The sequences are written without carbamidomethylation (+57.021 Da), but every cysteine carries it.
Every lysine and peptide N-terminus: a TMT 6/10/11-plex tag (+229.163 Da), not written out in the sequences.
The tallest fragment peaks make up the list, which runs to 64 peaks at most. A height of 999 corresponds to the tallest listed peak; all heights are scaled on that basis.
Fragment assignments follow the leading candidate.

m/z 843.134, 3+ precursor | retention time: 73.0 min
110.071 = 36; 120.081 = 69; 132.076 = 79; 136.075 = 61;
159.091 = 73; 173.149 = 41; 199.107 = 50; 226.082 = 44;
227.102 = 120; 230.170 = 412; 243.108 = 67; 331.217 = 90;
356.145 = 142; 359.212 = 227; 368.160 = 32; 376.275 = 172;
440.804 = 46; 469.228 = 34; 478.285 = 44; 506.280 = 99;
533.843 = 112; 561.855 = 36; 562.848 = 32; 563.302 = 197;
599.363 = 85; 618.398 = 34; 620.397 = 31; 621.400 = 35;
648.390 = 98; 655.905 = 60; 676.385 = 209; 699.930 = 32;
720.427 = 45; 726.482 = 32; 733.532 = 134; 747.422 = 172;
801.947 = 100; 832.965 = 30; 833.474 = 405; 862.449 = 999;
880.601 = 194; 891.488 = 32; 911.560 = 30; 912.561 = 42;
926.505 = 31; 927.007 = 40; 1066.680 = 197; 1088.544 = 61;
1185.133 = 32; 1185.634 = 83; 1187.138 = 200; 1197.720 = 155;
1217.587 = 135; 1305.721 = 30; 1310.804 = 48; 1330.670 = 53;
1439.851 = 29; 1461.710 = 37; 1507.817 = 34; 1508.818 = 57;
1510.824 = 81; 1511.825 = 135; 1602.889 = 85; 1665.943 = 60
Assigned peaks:
376.275  y1 +K
733.532  y2 +K
880.601  y3 +F
440.804  y3^2
1066.680  y4 +W
533.843  y4^2
1197.720  y5 +M
599.363  y5^2
1310.804  y6 +I
655.905  y6^2
1439.851  y7 +E
720.427  y7^2
1665.943  y9 +PE
833.474  y9^2
926.505  y11^2 +AD
359.212  b1 +E
506.280  b2 +F
563.302  b3 +G
676.385  b4 +I
747.422  b5 +A
862.449  b6 +D
1088.544  b8 +PE
1217.587  b9 +E
1330.670  b10 +I
1461.710  b11 +M
331.217  a1
478.285  a2
648.390  a4
199.107  internal PE-28
227.102  internal PE
356.145  internal PEE
469.228  internal PEEI
120.081  F immonium
159.091  W immonium
230.170  intact tag
927.007  y11^2 13C
Candidates, best first:
1. EFGIADPEEIMWFKK (almost certain)
Modified residues: only the fixed ones
Share of listed intensity explained: 77%
Source protein: Peroxisomal acyl-coenzyme A oxidase 1 (Acox1, Q9R0H0)
Species: Mus musculus
Observed mass: 2526.380 Da

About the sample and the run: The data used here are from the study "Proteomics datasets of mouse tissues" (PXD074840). Organism of origin: Mus musculus. The sample: strain: C57BL/6N; sex: male and female mixed in TMT set. Enzyme used for proteolysis: trypsin. Instrument used: Orbitrap Exploris 240. Fragmentation used: HCD.